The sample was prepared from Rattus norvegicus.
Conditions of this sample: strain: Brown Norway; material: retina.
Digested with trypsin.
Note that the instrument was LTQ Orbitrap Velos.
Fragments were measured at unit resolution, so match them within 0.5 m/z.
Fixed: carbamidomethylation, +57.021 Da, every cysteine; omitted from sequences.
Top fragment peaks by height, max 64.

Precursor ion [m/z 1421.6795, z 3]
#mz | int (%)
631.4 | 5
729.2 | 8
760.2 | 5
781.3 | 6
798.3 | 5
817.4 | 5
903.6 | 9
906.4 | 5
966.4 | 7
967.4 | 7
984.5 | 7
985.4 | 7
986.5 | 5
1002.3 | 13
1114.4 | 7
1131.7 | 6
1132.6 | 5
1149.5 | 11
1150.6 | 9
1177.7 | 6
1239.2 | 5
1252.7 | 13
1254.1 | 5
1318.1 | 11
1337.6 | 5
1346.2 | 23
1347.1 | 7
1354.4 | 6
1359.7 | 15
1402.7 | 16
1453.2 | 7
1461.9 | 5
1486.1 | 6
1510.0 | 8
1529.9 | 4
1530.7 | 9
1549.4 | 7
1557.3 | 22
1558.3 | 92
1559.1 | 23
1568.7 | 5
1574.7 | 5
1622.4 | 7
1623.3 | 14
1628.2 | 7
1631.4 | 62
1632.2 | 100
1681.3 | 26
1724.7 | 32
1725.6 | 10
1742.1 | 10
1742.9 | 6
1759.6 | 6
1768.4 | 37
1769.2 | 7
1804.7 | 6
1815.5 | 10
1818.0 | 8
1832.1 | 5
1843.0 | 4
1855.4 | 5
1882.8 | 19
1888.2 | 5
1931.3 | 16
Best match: WGQEEVSSVFPLTLGEPFEVEVSADTEHFHIYAQEQK
Estimated confidence: 0.60
Competing matches: none close
Peak annotations:
- b6, 729.2
- b7-H2O, 798.3
- b8, 903.6
- b9-H2O, 984.5
- b9-NH3, 985.4
- b9-NH3 13C, 986.5
- b9 or b18 2+, 1002.3
- b10, 1149.5
- b10 13C, 1150.6
- y21 2+, 1252.7
- b12, 1359.7
- y12, 1530.7
- y28-H2O 2+, 1622.4
- y28 2+, 1631.4
- y29 2+, 1681.3
- y30 2+, 1724.7